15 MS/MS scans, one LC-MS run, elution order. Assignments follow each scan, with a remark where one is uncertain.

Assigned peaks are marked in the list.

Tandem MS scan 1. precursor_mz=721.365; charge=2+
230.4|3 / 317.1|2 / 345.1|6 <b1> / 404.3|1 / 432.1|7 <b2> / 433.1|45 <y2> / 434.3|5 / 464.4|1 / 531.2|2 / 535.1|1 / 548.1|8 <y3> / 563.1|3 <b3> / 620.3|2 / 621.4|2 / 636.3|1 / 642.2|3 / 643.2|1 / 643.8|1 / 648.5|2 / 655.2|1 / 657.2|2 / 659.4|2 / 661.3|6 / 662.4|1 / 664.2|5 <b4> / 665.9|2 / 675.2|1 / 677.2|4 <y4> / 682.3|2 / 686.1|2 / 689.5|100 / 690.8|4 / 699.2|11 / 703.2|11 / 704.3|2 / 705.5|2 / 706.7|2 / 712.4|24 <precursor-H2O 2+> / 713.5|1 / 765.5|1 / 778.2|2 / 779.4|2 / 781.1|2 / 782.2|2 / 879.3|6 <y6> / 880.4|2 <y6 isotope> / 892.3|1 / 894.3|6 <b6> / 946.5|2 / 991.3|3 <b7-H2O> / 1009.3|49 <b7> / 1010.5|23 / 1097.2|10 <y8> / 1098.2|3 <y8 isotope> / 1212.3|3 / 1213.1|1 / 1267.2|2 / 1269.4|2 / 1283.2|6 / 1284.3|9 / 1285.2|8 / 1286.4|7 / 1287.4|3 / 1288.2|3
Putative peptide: (tmt)-DSMTTEN(deam)GK(tmt) [very strong]

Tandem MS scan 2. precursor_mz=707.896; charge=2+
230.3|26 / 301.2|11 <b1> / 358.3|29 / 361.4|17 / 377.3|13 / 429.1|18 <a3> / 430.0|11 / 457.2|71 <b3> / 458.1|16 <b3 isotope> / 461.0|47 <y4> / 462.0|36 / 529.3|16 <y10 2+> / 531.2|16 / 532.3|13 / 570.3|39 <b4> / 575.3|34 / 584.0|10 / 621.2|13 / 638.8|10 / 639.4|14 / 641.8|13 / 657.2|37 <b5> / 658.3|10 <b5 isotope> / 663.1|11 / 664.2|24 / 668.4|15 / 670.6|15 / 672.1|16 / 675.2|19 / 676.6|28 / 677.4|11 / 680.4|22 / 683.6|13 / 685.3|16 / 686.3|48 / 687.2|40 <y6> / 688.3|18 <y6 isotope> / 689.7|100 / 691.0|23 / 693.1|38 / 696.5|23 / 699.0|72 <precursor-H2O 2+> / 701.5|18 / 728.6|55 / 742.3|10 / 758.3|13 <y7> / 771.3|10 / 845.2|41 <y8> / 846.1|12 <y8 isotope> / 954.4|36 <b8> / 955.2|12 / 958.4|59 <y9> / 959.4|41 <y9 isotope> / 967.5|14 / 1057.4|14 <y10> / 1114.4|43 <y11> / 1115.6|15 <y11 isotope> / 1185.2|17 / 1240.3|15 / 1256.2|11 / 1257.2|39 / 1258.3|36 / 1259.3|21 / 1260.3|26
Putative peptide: (tmt)-AGVISAPQ(deam)SQAR [strong] / (tmt)-AGVISAPQSQ(deam)AR [very weak]

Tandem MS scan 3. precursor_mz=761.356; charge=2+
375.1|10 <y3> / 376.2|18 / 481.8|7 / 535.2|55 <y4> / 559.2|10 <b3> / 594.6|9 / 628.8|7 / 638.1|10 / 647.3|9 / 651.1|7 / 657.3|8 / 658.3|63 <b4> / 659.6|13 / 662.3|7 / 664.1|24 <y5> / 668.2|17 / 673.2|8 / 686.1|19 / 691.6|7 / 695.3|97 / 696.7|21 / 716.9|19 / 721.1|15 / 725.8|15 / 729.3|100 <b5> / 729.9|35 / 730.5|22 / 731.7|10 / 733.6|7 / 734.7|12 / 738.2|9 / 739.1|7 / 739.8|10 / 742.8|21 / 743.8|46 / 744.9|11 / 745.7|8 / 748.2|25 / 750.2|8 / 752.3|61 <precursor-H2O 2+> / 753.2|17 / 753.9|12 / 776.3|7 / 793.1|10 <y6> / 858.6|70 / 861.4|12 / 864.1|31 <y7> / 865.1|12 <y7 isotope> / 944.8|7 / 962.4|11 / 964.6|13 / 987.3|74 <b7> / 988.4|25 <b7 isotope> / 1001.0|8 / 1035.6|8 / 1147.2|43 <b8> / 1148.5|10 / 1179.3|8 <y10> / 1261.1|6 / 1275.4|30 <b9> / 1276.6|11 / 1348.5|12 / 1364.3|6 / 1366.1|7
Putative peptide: (tmt)-LTDVAEEC(cam)QNN [very strong]

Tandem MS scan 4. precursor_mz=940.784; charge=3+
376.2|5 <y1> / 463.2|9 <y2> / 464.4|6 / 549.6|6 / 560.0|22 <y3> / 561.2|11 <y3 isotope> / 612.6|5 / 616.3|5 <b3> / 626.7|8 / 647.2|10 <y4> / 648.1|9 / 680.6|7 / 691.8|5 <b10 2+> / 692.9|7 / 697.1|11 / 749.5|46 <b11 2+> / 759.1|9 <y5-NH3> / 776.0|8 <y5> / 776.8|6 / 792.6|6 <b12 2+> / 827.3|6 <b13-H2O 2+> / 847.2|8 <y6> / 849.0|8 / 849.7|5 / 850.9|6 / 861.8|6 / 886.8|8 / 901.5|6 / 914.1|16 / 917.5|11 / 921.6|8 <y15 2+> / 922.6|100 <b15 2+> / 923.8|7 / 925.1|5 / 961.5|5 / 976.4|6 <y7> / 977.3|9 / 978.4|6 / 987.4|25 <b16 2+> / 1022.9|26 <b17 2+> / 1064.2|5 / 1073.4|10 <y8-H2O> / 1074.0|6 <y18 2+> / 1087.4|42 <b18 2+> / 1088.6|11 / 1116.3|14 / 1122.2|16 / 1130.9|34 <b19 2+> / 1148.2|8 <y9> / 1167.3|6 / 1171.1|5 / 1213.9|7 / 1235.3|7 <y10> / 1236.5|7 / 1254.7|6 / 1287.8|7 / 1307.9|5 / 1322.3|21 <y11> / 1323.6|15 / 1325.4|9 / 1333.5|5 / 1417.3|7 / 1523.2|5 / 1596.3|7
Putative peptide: (tmt)-RTEGYAAFQEDSSGDEAESPSK(tmt) as its M+1 isotope [strong]

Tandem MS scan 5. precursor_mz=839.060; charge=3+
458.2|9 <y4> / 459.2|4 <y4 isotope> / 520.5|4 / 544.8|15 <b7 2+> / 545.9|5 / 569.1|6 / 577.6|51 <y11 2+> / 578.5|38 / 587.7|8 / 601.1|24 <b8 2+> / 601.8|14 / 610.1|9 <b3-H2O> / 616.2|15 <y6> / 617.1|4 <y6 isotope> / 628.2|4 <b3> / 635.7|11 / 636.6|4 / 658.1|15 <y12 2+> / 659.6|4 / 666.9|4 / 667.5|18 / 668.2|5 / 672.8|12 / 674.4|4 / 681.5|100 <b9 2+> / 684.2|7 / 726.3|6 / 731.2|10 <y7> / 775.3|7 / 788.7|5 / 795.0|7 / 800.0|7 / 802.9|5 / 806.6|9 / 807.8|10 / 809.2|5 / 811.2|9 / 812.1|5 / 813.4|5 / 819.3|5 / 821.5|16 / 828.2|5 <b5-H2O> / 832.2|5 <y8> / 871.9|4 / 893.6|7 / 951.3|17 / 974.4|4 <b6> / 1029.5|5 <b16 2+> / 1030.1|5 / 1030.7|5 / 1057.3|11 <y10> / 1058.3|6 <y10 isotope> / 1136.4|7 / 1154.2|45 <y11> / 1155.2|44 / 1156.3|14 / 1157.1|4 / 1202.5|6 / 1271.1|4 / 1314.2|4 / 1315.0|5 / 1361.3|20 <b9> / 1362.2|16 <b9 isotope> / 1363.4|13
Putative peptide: (tmt)-NFHSMQNLC(cam)PPQTN(deam)GTPEGR [strong]

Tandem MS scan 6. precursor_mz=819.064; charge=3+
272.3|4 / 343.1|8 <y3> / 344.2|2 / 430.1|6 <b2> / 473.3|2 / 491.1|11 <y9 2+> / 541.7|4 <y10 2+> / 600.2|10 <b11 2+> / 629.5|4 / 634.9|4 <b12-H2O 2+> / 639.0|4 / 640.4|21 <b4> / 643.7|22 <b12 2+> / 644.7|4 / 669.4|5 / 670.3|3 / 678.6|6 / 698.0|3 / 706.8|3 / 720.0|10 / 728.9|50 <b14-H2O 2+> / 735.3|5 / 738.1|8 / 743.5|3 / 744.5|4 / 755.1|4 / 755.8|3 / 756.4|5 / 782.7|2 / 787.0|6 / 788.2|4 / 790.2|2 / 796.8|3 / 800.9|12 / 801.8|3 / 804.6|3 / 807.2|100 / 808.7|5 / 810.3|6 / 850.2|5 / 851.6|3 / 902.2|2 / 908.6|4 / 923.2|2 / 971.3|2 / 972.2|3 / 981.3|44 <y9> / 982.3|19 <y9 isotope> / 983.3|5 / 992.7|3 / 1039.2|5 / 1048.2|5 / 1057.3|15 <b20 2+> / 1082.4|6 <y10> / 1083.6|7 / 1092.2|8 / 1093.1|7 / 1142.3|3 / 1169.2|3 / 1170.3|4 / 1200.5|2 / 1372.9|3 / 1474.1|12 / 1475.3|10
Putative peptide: (tmt)-SIPISEDGGGGSSTPEDPAEAPR [strong]

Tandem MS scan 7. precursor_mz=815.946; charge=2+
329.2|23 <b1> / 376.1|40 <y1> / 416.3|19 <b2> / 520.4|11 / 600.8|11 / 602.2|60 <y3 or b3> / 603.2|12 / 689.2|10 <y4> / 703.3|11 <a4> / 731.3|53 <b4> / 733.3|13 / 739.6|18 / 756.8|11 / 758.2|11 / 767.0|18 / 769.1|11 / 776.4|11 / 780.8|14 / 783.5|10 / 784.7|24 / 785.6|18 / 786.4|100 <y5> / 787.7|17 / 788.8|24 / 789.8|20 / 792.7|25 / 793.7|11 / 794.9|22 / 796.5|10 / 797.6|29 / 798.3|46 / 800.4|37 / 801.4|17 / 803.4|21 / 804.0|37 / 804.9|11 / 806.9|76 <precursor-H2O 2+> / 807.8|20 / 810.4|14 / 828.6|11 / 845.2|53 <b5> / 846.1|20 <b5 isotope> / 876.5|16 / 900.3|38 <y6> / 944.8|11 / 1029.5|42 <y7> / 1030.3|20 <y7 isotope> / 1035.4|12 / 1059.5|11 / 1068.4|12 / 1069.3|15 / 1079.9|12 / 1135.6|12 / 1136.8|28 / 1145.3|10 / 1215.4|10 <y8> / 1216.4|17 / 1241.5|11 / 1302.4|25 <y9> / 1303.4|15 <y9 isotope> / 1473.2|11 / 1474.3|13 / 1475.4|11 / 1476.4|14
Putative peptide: (tmt)-VSWENPSPEK(tmt) [very strong]

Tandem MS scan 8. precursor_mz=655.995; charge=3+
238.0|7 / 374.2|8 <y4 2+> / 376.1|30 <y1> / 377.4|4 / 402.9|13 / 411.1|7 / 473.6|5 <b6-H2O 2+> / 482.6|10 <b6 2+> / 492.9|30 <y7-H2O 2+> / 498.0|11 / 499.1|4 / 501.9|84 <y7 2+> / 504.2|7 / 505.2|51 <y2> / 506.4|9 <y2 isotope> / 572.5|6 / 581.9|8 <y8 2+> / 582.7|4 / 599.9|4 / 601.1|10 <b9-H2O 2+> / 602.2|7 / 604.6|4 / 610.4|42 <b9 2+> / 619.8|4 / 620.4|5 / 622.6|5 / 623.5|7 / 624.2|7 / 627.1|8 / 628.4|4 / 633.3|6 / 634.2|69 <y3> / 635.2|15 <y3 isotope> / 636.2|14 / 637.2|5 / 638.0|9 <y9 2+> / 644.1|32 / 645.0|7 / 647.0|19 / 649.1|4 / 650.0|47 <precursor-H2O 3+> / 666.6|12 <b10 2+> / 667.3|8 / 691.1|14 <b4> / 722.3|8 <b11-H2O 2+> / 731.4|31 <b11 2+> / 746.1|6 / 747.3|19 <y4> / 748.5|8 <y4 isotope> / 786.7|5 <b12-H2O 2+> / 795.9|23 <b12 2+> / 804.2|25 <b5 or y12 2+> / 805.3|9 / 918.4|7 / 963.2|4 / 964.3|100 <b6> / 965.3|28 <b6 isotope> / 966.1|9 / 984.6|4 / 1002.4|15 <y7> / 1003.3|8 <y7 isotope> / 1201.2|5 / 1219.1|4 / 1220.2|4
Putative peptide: (tmt)-EC(cam)GDLC(cam)PGTLEEK(tmt) [very strong]

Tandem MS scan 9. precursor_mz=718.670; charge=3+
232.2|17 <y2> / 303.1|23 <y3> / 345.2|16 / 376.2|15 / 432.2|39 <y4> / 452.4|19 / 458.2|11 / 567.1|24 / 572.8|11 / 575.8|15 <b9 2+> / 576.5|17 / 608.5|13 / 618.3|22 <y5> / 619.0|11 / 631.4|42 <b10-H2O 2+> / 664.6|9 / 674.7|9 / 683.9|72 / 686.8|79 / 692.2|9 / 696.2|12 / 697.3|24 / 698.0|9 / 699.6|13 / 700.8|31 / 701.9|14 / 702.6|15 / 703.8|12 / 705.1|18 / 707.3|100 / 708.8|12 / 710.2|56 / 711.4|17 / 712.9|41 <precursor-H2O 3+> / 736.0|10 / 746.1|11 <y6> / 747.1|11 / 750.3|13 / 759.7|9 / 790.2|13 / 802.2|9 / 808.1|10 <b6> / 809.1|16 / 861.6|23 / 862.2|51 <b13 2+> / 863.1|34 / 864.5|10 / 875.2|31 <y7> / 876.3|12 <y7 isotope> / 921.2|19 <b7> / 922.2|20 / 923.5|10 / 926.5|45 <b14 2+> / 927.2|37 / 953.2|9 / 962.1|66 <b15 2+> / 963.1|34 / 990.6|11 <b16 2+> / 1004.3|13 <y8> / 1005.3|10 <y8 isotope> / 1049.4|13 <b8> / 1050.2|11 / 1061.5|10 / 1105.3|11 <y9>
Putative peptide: (tmt)-SASDMSLQTEEQWEAGR [very strong]

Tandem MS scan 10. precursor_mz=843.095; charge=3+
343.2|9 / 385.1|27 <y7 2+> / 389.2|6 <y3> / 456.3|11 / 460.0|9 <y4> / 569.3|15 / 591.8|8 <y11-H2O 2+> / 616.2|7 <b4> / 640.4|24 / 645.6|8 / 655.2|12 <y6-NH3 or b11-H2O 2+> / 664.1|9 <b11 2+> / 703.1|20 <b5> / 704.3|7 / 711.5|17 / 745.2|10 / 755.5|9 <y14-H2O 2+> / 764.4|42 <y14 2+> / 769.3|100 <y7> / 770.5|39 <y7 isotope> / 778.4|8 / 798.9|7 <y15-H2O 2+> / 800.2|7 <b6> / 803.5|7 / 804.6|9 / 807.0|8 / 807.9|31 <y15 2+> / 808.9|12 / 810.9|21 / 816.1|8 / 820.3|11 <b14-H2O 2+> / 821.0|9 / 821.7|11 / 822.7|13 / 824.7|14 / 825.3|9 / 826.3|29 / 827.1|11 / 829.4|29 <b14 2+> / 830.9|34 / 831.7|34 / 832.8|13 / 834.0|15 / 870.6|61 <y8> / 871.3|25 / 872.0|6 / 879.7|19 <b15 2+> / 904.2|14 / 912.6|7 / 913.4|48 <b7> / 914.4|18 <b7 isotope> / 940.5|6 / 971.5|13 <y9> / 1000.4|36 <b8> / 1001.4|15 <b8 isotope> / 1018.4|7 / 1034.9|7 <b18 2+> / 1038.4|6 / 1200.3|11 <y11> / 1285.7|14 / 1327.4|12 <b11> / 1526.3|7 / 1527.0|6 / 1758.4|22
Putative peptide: (tmt)-DVATSPISPTEN(deam)NTTPPDALTR [weak] / (tmt)-DVATSPISPTENN(deam)TTPPDALTR [weak]

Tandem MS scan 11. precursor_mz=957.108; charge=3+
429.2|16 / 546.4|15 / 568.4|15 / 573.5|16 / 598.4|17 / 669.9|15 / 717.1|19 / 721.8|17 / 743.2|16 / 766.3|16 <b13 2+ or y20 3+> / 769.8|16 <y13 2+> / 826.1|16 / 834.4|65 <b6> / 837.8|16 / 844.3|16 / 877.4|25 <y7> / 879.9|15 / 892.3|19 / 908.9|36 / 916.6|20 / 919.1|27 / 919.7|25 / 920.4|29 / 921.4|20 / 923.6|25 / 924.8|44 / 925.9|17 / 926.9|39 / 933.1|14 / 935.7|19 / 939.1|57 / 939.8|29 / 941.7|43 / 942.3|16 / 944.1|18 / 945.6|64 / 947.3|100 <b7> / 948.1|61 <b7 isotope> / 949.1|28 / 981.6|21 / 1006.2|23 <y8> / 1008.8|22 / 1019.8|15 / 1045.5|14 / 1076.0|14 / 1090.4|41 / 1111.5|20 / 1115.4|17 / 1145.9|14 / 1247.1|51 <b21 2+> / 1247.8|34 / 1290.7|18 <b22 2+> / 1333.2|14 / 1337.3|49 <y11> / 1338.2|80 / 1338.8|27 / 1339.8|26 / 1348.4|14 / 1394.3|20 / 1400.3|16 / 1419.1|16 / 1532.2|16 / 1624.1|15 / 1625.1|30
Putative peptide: (tmt)-GTANTC(cam)IPSISSIGNC(cam)EC(cam)FGHSNR as its M+1 isotope [very strong]

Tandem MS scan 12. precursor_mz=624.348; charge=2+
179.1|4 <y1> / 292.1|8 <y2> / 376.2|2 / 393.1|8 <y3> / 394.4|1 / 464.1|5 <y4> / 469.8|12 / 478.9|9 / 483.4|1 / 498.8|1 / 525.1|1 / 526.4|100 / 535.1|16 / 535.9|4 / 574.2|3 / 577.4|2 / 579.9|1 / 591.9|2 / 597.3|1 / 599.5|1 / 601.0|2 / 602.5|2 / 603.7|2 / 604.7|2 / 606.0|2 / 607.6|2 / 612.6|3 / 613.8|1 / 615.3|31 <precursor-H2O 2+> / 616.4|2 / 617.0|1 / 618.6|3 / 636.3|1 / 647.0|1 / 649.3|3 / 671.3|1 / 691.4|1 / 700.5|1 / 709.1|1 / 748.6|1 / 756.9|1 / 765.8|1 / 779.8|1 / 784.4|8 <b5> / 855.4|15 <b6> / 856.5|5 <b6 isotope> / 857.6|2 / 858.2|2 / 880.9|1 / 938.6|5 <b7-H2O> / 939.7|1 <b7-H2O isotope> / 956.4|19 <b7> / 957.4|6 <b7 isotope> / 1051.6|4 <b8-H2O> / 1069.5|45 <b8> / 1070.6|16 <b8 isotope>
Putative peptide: (tmt)-LAEQIATLC(cam) [very strong]

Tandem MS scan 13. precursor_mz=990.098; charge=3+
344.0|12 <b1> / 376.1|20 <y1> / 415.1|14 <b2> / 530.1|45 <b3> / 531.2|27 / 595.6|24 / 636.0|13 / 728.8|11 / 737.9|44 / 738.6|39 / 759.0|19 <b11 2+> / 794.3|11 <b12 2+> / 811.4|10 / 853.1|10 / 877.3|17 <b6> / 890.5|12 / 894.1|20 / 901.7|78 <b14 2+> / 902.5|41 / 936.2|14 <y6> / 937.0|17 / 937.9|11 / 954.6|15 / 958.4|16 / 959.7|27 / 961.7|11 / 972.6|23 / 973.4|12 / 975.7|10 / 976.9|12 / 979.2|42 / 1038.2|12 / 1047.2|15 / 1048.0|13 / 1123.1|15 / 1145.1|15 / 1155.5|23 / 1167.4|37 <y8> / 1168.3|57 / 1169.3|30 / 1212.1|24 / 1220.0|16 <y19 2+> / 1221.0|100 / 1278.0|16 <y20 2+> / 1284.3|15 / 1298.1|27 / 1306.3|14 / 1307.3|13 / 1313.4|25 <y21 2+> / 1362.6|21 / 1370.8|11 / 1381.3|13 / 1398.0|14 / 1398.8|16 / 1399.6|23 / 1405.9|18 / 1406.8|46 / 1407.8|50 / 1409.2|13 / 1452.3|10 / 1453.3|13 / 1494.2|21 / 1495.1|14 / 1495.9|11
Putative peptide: (tmt)-NADMSEDMQQDAVDC(cam)ATQAMEK(tmt) + a sodium ion in place of a proton (+21.982 Da) (site open) [strong]

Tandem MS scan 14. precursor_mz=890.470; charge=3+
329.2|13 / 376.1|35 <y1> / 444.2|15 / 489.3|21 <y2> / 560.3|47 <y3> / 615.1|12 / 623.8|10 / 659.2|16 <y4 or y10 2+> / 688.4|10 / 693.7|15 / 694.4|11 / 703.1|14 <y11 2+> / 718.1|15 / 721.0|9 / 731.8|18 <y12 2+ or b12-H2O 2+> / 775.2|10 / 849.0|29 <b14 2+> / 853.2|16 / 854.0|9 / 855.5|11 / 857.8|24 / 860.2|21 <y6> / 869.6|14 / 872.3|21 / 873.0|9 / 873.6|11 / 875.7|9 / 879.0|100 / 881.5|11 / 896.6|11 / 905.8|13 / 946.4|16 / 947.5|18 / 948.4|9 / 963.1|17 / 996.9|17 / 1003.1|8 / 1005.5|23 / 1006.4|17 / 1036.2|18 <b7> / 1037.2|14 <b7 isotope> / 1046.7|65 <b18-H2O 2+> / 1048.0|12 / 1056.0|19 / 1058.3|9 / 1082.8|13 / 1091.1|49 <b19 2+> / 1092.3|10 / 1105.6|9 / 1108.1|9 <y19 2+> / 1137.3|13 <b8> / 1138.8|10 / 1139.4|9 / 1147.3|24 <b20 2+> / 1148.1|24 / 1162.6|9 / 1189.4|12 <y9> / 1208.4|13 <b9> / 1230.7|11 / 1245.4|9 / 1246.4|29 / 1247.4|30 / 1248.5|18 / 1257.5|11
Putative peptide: (tmt)-PQGTMEYTAGSQDTLNSVALK(tmt) [very strong]

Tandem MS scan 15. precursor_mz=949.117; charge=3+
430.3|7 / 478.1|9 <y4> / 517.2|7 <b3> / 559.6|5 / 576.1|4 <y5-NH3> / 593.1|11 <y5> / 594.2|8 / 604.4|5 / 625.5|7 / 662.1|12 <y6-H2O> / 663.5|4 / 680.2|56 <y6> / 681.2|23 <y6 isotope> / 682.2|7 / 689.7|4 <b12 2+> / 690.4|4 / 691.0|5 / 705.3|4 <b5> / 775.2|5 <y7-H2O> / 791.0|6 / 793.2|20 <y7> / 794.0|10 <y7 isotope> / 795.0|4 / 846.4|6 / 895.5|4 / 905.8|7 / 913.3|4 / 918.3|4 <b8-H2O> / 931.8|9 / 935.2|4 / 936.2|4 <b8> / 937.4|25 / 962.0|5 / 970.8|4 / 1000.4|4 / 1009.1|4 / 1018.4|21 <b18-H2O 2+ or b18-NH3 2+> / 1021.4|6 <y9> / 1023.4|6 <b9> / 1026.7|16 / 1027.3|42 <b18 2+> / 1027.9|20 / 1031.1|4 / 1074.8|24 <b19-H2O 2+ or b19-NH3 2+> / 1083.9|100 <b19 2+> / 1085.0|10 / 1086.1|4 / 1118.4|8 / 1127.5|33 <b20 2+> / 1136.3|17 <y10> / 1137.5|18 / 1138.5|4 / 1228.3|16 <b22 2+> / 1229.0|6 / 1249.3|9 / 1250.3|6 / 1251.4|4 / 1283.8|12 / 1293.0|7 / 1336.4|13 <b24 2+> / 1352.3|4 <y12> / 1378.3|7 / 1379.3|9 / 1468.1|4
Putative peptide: (tmt)-SLSSTGSSSLLEDSEDDLLSDSESR [very strong]

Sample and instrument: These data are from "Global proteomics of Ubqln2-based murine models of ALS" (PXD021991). Organisms in this study: Homo sapiens and Mus musculus. Sample conditions: material: hippocampus; tmt channels: Ubqln2 knockout and wild type littermates mixed; method: TMT10-plex SPS-MS3, Orbitrap Fusion; fraction: 6. Proteins were cut into peptides with trypsin. Fragmented using CID. Fragment m/z values are accurate only to about 0.5.